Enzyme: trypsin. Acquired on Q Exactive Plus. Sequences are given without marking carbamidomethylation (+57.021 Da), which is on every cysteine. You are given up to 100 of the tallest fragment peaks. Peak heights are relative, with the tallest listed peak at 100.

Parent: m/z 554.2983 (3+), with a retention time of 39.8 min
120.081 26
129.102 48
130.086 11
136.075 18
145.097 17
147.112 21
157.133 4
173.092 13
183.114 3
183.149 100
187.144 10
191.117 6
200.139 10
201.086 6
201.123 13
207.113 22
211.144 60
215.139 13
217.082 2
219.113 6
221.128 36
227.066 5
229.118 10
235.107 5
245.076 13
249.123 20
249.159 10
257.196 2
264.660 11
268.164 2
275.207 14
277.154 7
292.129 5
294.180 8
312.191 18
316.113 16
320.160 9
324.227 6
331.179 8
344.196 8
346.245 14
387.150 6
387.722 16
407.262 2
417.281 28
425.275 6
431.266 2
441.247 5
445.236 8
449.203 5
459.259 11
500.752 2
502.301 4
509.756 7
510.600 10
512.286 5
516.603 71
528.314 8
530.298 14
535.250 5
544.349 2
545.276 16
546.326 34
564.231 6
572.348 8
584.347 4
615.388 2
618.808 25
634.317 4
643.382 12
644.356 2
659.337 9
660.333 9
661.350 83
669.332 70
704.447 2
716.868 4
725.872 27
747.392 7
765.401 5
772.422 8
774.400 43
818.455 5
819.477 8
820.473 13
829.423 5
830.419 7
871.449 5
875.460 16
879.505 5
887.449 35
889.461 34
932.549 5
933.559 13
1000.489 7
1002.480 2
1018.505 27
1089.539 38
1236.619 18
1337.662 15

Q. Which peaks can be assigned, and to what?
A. 147.112 [y1 +K], 275.207 [y2 +K], 346.245 [y3 +A], 417.281 [y4 +A], 546.326 [y5 +E], 661.350 [y6 +D], 331.179 [y6(2+)], 387.722 [y7(2+) +L], 889.461 [y8 +D], 445.236 [y8(2+)], 1018.505 [y9 +E], 509.756 [y9(2+)], 1089.539 [y10 +A], 545.276 [y10(2+)], 1236.619 [y11 +F], 618.808 [y11(2+)], 1337.662 [y12 +T], 669.332 [y12(2+)], 725.872 [y13(2+) +I], 774.400 [y14(2+) +P], 516.603 [y14(3+)], 211.144 [b2 +LP], 324.227 [b3 +I], 425.275 [b4 +T], 572.348 [b5 +F], 643.382 [b6 +A], 772.422 [b7 +E], 887.449 [b8 +D], 129.102 [y1-H2O], 130.086 [y1-NH3], 257.196 [y2-H2O], 528.314 [y5-H2O], 264.660 [y5-H2O(2+)], 871.449 [y8-H2O], 1000.489 [y9-H2O], 500.752 [y9-H2O(2+)], 716.868 [y13-H2O(2+)], 765.401 [y14-H2O(2+)], 407.262 [b4-H2O], 183.149 [a2], 544.349 [a5], 615.388 [a6], 173.092 [internal AE-CO], 187.144 [internal IT-CO], 191.117 [internal FA-CO], 200.139 [internal AK], 201.086 [internal AE], 201.123 [internal DL-CO], 215.139 [internal IT], 217.082 [internal ED-CO], 219.113 [internal FA], 221.128 [internal TF-CO], 227.066 [internal ED-H2O], 229.118 [internal DL], 245.076 [internal ED], 249.123 [internal TF], 294.180 [internal PIT-H2O], 312.191 [internal PIT], 316.113 [internal AED], 320.160 [internal TFA], 387.150 [internal DEAA], 449.203 [internal TFAE], 459.259 [internal PITF], 530.298 [internal PITFA], 659.337 [internal PITFAE], 120.081 [immonium F]

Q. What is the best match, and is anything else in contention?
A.
- LPITFAEDLDEAAKK 99%